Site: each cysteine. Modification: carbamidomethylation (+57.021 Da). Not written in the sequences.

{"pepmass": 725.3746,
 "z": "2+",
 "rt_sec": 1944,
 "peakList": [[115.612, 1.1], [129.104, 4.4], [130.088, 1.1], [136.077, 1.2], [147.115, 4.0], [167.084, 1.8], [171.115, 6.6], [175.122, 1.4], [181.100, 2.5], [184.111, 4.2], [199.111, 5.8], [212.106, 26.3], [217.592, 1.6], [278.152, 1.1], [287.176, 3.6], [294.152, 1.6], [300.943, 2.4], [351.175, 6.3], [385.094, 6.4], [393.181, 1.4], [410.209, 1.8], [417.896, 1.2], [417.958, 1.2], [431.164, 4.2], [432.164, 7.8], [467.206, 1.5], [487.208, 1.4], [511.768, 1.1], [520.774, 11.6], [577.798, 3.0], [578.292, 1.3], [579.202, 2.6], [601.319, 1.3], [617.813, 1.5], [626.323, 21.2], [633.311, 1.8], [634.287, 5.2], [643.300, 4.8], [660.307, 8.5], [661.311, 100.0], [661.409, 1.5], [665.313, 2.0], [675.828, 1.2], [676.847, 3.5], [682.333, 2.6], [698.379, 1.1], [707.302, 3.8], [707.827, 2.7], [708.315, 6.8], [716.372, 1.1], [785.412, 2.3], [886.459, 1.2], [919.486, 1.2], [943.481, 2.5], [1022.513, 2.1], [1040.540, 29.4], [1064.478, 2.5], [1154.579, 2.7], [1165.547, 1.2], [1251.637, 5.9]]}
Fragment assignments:
- 147.115: y_1 +K
- 698.379: y_6
- 785.412: y_7 +S
- 886.459: y_8 +T
- 943.481: y_9 +G
- 1040.540: y_10 +P
- 520.774: y_10^2
- 1154.579: y_11 +N
- 577.798: y_11^2
- 1251.637: y_12 +P
- 626.323: y_12^2
- 676.847: y_13^2 +T
- 199.111: b_2 +PT
- 410.209: b_4 +PN
- 129.104: y_1-H2O
- 130.088: y_1-NH3
- 1022.513: y_10-H2O
- 511.768: y_10-H2O^2
- 617.813: y_12-NH3^2
- 181.100: b_2-H2O
- 278.152: b_3-H2O
- 393.181: b_4-NH3
- 171.115: a_2
- 716.372: p-H2O^2
- 136.077: Y immonium
Best candidate: PTPNPGTSSTYTVK
Estimated probability: 0.99
Precursor error: +13.7 ppm | Intensity explained: 35% | Bond coverage: 9 of 13 | From protein: Peptidoglycan hydrolase (RAK27_15350, A0AAW9KA68) | Organism: Carnobacterium maltaromaticum | Residues whose order the peaks leave open: S9-V13

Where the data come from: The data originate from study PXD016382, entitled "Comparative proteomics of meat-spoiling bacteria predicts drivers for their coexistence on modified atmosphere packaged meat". Sample details: material: bacterial cells; medium: meat simulation medium; time: exponential growth phase. The peptides result from digestion with trypsin. Spectra from Q Exactive HF-X, fragmentation method HCD.